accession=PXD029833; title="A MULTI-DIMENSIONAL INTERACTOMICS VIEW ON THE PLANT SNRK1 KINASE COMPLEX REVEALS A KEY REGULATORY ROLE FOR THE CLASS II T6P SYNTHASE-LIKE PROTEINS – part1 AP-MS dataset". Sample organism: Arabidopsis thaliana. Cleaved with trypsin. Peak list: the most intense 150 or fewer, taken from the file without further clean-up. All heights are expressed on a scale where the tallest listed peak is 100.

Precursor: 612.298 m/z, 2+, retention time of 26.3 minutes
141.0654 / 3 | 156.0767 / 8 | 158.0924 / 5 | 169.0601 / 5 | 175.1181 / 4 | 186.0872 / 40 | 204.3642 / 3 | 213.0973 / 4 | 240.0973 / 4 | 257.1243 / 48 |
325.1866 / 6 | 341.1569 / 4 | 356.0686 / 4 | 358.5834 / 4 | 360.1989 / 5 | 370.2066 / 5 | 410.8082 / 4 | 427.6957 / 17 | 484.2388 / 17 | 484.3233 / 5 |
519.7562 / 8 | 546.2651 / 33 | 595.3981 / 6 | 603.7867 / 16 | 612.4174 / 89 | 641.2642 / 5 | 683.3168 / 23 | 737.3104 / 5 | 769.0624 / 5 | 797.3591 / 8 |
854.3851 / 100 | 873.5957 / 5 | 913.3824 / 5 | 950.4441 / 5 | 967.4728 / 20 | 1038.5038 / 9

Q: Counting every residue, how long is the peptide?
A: 12 residues.

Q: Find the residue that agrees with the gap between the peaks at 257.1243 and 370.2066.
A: A difference of 113.0823 is observed; it matches leucine or isoleucine (L/I), residue mass 113.0841.

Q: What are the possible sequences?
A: ANAIGNHGEQGR
Match probability: 99%

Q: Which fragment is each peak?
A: 158.0924 is a2, 169.0601 is b2-NH3, 175.1181 is y1, 186.0872 is b2, 240.0973 is b3-NH3, 257.1243 is b3, 360.1989 is y3, 370.2066 is b4, 427.6957 is y8^2, 484.2388 is y9^2, 519.7562 is y10^2, 546.2651 is y5, 603.7867 is precursor-NH3^2, 683.3168 is y6, 797.3591 is y7, 854.3851 is y8, 950.4441 is y9-NH3, 967.4728 is y9, 1038.5038 is y10

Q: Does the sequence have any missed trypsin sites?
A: None were missed.